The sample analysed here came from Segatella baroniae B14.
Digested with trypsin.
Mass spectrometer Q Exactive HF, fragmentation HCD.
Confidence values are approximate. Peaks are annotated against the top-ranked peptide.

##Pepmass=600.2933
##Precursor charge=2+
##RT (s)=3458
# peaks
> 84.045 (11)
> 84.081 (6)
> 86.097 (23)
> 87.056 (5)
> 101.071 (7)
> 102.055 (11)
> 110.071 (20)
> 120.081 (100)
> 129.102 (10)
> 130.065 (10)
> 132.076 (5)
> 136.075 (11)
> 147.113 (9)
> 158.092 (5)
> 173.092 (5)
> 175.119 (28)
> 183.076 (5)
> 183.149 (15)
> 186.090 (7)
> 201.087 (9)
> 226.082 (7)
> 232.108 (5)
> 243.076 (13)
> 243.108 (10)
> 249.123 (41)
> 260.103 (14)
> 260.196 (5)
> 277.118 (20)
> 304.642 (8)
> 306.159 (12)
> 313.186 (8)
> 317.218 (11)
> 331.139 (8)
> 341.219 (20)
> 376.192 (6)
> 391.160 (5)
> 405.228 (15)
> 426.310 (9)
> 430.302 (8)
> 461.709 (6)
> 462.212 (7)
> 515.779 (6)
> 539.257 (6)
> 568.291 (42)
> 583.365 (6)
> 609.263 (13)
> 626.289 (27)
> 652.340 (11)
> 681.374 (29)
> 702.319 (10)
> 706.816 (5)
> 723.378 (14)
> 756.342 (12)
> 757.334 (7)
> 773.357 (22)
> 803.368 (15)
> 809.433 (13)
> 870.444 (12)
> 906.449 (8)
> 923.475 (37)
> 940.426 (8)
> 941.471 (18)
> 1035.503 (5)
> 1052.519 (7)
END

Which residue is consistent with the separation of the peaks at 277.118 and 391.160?
The spacing of 114.042 matches asparagine (N), whose residue mass is 114.043.

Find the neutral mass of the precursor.
The value is 1198.572 Da, the product of (m/z − 1.00728) and 2.

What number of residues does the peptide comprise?
The peptide has 9 residues.

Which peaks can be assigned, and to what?
175.12 → y1
306.16 → y2
405.23 → y3
568.29 → y4
681.37 → y5
809.43 → y6
923.48 → y7
1052.52 → y8
277.12 → b2
391.16 → b3
158.09 → y1-NH3
906.45 → y7-NH3
249.12 → a2
243.11 → int(NQ)
84.05 → Imm-E-H2O
86.10 → Imm-L/I
87.06 → Imm-N
101.07 → Imm-Q
102.06 → Imm-E
120.08 → Imm-F
136.08 → Imm-Y

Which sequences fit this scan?
FENQLYVMR
How sure: good
Other possibilities: none found

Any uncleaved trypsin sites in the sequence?
None present.

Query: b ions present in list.
b2 and b3.

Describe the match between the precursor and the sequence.
We calculate m/z 600.2975, so the error is -7.0 ppm.

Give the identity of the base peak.
The peak at m/z 120.081 is Imm-F: the immonium ion of phenylalanine.